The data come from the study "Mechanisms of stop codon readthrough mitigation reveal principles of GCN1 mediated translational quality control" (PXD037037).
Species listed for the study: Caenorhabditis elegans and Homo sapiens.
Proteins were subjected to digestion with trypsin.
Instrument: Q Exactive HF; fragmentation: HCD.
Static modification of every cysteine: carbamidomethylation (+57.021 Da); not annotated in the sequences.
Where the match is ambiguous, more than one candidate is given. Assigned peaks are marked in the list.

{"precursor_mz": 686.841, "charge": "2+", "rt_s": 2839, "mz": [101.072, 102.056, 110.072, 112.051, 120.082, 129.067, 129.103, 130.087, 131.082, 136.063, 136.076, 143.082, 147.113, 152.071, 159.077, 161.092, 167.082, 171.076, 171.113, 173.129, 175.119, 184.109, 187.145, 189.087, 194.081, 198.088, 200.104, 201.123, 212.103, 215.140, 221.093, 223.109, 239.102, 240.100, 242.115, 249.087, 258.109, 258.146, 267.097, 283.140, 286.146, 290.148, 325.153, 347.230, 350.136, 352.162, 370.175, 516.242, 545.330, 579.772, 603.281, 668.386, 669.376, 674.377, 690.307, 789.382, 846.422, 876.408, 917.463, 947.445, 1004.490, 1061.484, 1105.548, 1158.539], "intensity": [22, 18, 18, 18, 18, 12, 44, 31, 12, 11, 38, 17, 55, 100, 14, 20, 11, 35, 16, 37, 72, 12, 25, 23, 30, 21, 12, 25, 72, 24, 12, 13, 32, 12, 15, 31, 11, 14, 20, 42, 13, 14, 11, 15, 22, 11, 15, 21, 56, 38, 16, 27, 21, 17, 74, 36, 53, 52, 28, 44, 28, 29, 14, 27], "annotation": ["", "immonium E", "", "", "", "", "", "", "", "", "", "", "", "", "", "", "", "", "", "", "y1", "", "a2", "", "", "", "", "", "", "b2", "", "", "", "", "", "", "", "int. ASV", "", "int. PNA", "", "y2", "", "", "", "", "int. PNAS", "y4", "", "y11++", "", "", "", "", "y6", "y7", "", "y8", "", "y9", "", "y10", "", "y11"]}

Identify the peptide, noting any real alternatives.
LTPNASVSSPEDR
Probability correct: 0.99

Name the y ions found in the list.
y1, y2, y4, y6, y7, y8, y9, y10 and y11.

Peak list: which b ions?
b2.